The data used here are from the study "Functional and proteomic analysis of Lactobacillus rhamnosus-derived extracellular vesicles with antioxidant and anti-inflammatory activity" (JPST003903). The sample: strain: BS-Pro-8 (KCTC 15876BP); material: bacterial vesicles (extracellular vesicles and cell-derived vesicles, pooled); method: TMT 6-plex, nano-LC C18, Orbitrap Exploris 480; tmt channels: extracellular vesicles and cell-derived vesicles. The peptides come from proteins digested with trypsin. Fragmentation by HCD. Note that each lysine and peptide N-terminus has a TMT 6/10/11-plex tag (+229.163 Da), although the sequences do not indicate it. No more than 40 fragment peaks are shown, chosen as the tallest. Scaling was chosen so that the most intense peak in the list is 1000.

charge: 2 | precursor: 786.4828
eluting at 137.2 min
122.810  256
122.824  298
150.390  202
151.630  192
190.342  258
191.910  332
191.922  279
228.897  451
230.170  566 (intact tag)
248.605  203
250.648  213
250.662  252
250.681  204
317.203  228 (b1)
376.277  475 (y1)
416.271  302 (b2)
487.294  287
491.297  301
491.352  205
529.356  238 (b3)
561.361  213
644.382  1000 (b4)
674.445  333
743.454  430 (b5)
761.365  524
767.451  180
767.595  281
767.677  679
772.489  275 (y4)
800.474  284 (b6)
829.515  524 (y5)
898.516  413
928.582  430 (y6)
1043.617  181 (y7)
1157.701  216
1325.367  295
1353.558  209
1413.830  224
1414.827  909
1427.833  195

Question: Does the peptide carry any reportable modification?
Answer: Nope.

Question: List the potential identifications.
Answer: SVIDVGPWLK
ID confidence: confident, 99%